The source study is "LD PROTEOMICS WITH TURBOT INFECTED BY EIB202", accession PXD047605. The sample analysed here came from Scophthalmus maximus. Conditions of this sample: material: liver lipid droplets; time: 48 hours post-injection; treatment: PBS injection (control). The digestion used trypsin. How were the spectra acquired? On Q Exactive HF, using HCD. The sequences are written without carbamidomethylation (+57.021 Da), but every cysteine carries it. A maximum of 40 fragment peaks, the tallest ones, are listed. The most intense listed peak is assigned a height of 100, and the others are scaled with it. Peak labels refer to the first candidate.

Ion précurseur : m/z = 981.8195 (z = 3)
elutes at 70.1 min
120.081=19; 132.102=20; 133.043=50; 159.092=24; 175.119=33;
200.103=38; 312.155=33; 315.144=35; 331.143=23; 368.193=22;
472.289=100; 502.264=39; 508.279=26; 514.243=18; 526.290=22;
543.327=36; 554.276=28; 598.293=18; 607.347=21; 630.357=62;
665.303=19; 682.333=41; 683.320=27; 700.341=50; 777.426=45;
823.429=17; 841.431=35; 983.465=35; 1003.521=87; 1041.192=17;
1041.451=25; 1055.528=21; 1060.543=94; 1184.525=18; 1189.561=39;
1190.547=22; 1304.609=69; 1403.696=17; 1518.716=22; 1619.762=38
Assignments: {"y(1)+ +R": 175.119, "y(4)+ +PTV": 472.289, "y(5)+ +A": 543.327, "y(6)+ +S": 630.357, "y(7)+ +F": 777.426, "y(9)+ +PE": 1003.521, "y(9)++": 502.264, "y(10)+ +G": 1060.543, "y(12)+ +DE": 1304.609, "y(13)+ +V": 1403.696, "y(14)+ +D": 1518.716, "y(15)+ +T": 1619.762, "b(2)+ +AQ": 200.103, "b(4)+ +WQ": 514.243, "b(6)+ +SV": 700.341, "b(6)-H2O+": 682.333, "b(6)-NH3+": 683.320, "int. PVD": 312.155, "int. QW": 315.144, "int. PVDLT": 526.290, "F immonium": 120.081, "W immonium": 159.092}
Best hit: AQWQSVPVDLTVTDVDEGPEFSAPTVR
Confidence: 0.99
Precursor error: +2.3 ppm
Explained intensity: 67%
Backbone bonds with an ion: 14 of 26
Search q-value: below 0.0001
Precursor neutral mass: 2942.437 Da
Residues whose order the peaks leave open: A1-Q2, W3-Q4, S5-V6, P7-V12, D16-E17, P19-E20, P24-V26